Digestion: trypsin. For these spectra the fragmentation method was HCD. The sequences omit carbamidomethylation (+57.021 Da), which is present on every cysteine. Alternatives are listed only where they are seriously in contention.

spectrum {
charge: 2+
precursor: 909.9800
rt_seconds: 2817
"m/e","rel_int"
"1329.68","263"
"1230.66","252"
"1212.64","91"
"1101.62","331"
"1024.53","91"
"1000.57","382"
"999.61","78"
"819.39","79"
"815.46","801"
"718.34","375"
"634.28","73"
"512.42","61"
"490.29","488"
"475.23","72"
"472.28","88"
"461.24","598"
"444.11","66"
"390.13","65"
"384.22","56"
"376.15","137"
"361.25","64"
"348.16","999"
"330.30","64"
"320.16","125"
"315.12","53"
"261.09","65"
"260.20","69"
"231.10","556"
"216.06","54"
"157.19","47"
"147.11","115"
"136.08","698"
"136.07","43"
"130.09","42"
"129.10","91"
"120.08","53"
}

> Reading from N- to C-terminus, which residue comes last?
Lysine [K].

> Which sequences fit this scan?
[Acetyl]-AAYLQETGKPLDETLK
Conf.: 0.99

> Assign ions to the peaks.
y1 (147.11) | y2 (260.20) | y3 (361.25) | y4 (490.29) | y7 (815.46) | y8^2+ (472.28) | y9 (1000.57) | y10 (1101.62) | y11 (1230.66) | b3 (348.16) | b4 (461.24) | b6 (718.34) | b7 (819.39) | b12 (1329.68) | y1-H2O (129.10) | y1-NH3 (130.09) | y11-H2O (1212.64) | a3 (320.16) | int(ET) (231.10) | int(TGKP) (384.22) | Y immonium (136.08)

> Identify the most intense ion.
It is b3 at m/z 348.16: the first 3 residues (AAY), charge 1+.

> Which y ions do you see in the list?
y1, y2, y3, y4, y7, y8, y9, y10 and y11.

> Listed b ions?
b3, b4, b6, b7 and b12.